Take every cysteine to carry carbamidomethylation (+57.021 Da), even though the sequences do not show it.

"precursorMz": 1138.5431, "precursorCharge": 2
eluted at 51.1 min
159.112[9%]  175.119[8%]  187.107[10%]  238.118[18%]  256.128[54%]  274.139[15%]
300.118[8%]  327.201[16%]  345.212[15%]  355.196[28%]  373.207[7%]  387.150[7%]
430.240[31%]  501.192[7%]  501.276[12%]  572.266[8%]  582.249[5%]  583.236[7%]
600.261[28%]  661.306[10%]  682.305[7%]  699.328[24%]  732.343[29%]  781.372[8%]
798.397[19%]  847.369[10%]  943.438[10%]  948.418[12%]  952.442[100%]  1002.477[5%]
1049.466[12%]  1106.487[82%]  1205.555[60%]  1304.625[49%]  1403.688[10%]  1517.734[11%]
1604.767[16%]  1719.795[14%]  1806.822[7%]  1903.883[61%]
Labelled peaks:
175.119 → y1
430.240 → y4
501.276 → y5
661.306 → y6
732.343 → y7
847.369 → y8
948.418 → y9
1049.466 → y10
1106.487 → y11
1205.555 → y12
1304.625 → y13
1403.688 → y14
1517.734 → y15
1604.767 → y16
1719.795 → y17
1806.822 → y18
1903.883 → y19
952.442 → y19^2
187.107 → b2
274.139 → b3
373.207 → b4
943.438 → y19-H2O^2
256.128 → b3-H2O
355.196 → b4-H2O
159.112 → a2
345.212 → a4
300.118 → int(PSN[Deamidated])
387.150 → int(PSN[Deamidated]S)
501.192 → int(PSN[Deamidated]SN)
600.261 → int(PSN[Deamidated]SNV)
Peptide matches:
- VSSVPSN[Deamidated]SNVVVGTTN[Deamidated]ACAPSAR [99%]
Theoretical neutral mass: 2275.0750 Da | Error: -1.5 ppm | Explained intensity: 86% | Cleavages seen: 19 of 22 | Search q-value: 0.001 | Residues the ladder does not order: V1-S2, P20-A22

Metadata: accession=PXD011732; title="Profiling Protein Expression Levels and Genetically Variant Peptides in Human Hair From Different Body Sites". The sample is from Homo sapiens. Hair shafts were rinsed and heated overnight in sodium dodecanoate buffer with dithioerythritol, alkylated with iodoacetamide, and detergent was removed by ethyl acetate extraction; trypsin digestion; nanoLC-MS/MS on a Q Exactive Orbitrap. The peptides result from digestion with trypsin. For these measurements the instrument was Q Exactive and fragmentation was done by HCD.